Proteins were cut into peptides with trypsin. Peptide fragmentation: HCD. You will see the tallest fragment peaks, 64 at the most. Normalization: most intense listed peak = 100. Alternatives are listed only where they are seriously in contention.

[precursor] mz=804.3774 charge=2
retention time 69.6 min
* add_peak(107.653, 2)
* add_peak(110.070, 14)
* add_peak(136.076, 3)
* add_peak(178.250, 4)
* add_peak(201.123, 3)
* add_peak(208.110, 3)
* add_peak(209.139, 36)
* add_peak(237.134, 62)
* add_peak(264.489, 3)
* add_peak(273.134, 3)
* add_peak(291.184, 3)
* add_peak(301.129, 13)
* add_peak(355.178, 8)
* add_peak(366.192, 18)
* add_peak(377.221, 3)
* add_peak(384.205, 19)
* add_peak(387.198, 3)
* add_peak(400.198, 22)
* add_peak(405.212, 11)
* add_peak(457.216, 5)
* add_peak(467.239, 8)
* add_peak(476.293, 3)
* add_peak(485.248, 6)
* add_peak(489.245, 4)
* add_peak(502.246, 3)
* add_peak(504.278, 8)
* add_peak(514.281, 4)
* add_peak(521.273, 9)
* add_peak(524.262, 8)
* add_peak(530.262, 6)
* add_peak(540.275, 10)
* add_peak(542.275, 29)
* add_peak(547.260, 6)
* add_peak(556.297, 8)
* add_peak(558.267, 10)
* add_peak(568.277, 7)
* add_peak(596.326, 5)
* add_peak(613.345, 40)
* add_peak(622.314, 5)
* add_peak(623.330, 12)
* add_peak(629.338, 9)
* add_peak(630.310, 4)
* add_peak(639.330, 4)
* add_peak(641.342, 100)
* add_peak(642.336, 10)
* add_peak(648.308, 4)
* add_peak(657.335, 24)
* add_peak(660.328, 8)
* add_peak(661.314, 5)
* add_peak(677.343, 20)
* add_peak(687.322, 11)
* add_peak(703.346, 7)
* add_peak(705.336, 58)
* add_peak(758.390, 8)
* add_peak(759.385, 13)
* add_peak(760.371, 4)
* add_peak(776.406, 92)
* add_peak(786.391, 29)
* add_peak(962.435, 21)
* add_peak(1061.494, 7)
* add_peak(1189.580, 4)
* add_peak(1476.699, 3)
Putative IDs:
1. VATM[+15.9949]QVWDTAGQER - 0.90
Precursor error: -0.4 ppm; Bonds covered: 5 of 13; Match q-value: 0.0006; Observed mass: 1606.740 Da; Stretches of unproven order: V1-M4, W7-D8, T9-A10, G11-R14
Peak annotations:
- 542.275: y5-H2O
- 962.435: y8
- 1061.494: y9
- 547.260: b5
- 661.314: y6
- 489.245: y4
- 1189.580: y10